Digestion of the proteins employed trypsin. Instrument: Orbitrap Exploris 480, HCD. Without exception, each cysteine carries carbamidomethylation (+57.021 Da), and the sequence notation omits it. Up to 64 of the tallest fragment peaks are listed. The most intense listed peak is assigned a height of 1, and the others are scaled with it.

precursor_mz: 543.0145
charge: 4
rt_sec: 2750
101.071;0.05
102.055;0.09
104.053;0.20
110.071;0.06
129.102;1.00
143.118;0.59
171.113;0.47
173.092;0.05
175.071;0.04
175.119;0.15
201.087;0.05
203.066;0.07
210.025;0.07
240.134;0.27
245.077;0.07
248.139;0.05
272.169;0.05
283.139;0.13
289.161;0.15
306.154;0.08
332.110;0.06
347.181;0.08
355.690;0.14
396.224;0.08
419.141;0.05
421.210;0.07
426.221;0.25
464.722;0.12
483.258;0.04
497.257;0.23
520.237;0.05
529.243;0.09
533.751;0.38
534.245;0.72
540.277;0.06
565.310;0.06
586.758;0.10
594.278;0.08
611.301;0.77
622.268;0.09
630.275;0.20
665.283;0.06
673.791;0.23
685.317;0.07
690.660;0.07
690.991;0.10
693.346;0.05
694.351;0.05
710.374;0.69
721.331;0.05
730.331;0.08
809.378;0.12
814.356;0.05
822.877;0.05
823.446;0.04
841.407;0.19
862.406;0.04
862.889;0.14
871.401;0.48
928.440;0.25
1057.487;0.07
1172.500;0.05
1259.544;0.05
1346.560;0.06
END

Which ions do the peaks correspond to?
ion	m/z
y1 +R	175.119
y2 +N	289.161
y3 +H	426.221
y4 +A	497.257
y5 +N	611.301
y5^2	306.154
y7 +MV	841.407
y7^2	421.210
y8 +S	928.440
y8^2	464.722
y9 +E	1057.487
y9^2	529.243
y10 +D	1172.500
y10^2	586.758
y11 +S	1259.544
y11^2	630.275
y12 +S	1346.560
y12^2	673.791
y15^2 +GQL	822.877
y16^2 +P	871.401
y19^3 +AEK	690.660
b2 +VA	171.113
b7	710.374
b7^2	355.690
b14^2	730.331
y5-NH3	594.278
y9-H2O^2	520.237
y12-NH3^2	665.283
y15-NH3^2	814.356
y16-NH3^2	862.889
b7-NH3^2	347.181
b14-H2O^2	721.331
a2	143.118
internal AE-CO	173.092
internal SS	175.071
internal AE	201.087
internal SD	203.066
internal DE	245.077
internal PGQ	283.139
internal SDE	332.110
internal PGQL	396.224
internal SSDE	419.141
internal PGQLS	483.258
imm Q	101.071
imm E	102.055
imm M	104.053
imm H	110.071
y19^3+i	690.991

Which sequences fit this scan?
VAEKPGQLSSDESMVNAHNR
Estimated confidence: confident

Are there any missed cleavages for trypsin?
There are none.